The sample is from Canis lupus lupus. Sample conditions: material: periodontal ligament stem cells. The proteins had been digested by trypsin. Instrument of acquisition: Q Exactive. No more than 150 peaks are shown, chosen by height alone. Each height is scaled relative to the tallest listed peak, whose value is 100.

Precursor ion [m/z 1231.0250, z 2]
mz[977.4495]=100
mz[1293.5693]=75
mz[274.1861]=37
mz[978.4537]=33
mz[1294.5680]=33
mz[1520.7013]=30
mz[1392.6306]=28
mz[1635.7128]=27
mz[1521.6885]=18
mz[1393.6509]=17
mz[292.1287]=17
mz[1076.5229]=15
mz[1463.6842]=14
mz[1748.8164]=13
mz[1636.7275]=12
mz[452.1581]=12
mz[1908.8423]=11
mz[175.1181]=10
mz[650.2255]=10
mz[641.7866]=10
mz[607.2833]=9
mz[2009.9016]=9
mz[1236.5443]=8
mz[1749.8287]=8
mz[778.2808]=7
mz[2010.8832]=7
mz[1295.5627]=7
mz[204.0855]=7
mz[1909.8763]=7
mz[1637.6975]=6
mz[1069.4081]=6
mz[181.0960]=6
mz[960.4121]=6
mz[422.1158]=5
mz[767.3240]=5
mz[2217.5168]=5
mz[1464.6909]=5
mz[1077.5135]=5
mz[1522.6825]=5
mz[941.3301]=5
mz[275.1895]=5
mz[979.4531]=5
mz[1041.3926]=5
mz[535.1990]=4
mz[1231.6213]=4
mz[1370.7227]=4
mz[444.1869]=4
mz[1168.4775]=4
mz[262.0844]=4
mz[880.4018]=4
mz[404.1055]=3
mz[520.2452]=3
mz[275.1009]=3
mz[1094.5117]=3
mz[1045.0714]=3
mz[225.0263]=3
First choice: YQC[Carbamidomethyl]TC[Carbamidomethyl]LDGAVGC[Carbamidomethyl]VPLC[Carbamidomethyl]SMDVR (very strong, 99%)
Molecular formula: C99H161N29O34S5 | Calculated monoisotopic mass: 2460.0364 Da | Precursor mass error: -0.4 ppm | Cleavages seen: 18 of 20 | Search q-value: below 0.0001 | Measured neutral mass: 2460.035 Da | Order taken from the database: Y1-Q2, M18-D19
Peak annotations: 175.1181 is y1, 274.1861 is y2, 520.2452 is y4, 607.2833 is y5, 767.3240 is y6, 880.4018 is y7, 977.4495 is y8, 1076.5229 is y9, 1236.5443 is y10, 1293.5693 is y11, 1392.6306 is y12, 1463.6842 is y13, 1520.7013 is y14, 1635.7128 is y15, 1748.8164 is y16, 1908.8423 is y17, 2009.9016 is y18, 292.1287 is b2, 452.1581 is b3, 941.3301 is b7, 1069.4081 is b9, 1168.4775 is b10, 960.4121 is y8-NH3, 275.1009 is b2-NH3, 535.1990 is b4-H2O, 262.0844 is internal C[Carbamidomethyl]T, 404.1055 is internal C[Carbamidomethyl]TC[Carbamidomethyl]-H2O, 422.1158 is internal C[Carbamidomethyl]TC[Carbamidomethyl], 275.1895 is y2 isotope, 978.4537 is y8 isotope, 979.4531 is y8 2nd isotope, 1294.5680 is y11 isotope, 1295.5627 is y11 2nd isotope, 1464.6909 is y13 isotope, 1636.7275 is y15 isotope, 1749.8287 is y16 isotope